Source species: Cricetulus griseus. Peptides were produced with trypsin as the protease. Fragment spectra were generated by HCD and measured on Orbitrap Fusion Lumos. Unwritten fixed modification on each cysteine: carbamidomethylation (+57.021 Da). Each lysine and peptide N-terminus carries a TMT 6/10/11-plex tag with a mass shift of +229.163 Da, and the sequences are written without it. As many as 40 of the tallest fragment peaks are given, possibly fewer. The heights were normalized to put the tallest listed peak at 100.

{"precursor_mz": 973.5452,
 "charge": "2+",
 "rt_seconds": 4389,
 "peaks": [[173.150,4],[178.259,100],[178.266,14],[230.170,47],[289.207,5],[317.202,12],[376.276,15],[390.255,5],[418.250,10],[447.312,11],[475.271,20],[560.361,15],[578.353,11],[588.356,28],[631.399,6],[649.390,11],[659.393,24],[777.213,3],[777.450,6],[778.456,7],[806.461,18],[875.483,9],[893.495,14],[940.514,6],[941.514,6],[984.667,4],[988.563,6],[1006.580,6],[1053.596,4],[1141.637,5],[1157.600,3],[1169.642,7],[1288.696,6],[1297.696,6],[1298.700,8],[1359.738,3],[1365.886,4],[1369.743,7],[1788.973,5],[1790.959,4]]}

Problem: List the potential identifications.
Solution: STGLAFSLYQAMAK 99%

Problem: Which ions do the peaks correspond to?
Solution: 376.276 y_1, 447.312 y_2, 578.353 y_3, 649.390 y_4, 777.450 y_5, 940.514 y_6, 1053.596 y_7, 317.202 b_1, 418.250 b_2, 475.271 b_3, 588.356 b_4, 659.393 b_5, 806.461 b_6, 893.495 b_7, 1006.580 b_8, 1169.642 b_9, 1297.696 b_10, 875.483 b_7-H2O, 988.563 b_8-H2O, 289.207 a_1, 390.255 a_2, 560.361 a_4, 631.399 a_5, 230.170 cleaved tag, 941.514 y_6 isotope, 1298.700 b_10 isotope

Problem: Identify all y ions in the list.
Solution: y1, y2, y3, y4, y5, y6 and y7.

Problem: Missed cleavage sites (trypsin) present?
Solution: Missed sites: 0.

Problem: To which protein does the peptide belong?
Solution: Serpin H1 (Serpinh1, Q9Z1W7), residues 46 to 59; the same sequence is also encoded elsewhere (other genes: 2).

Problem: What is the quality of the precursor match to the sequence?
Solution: Error in ppm: +0.5 (calculated m/z 973.5447).